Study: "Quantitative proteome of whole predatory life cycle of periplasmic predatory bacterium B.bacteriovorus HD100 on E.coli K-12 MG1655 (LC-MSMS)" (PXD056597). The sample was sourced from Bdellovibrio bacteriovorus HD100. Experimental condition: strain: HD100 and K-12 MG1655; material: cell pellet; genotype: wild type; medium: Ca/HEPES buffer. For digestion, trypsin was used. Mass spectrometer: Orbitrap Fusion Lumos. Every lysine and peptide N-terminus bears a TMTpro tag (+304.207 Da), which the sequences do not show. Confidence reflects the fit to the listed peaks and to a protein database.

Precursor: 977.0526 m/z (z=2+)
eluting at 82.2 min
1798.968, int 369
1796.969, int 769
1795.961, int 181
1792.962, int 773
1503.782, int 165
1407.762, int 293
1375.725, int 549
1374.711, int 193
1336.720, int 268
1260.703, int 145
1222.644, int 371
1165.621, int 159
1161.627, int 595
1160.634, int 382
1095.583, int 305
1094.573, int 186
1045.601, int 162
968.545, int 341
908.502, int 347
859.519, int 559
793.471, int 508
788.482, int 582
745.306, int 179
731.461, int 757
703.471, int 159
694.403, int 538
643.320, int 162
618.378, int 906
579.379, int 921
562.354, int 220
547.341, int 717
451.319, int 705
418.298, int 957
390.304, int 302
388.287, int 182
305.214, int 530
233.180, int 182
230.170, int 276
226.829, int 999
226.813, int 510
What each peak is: 451.319: y1; 579.379: y2; 694.403: y3; 793.471: y4; 908.502: y5; 1094.573: y6; 1165.621: y7; 1222.644: y8; 418.298: b1; 547.341: b2; 618.378: b3; 731.461: b4; 788.482: b5; 859.519: b6; 1045.601: b7; 1160.634: b8; 1374.711: b10; 562.354: y2-NH3; 390.304: a1; 703.471: a4; 968.545: parent-NH3^2+; 305.214: intact tag
Candidate: LEALGAWDVDQK, probability 99%
Molecular formula: C76[13C]14H143N17[15N]4O26
Theoretical neutral mass: 1952.0864 Da
Intensity explained: 60%
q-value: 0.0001
From protein: Energy-dependent translational throttle protein EttA (ettA, Q6MNC7)
Protein positions: 136-147
Measured neutral mass: 1952.091 Da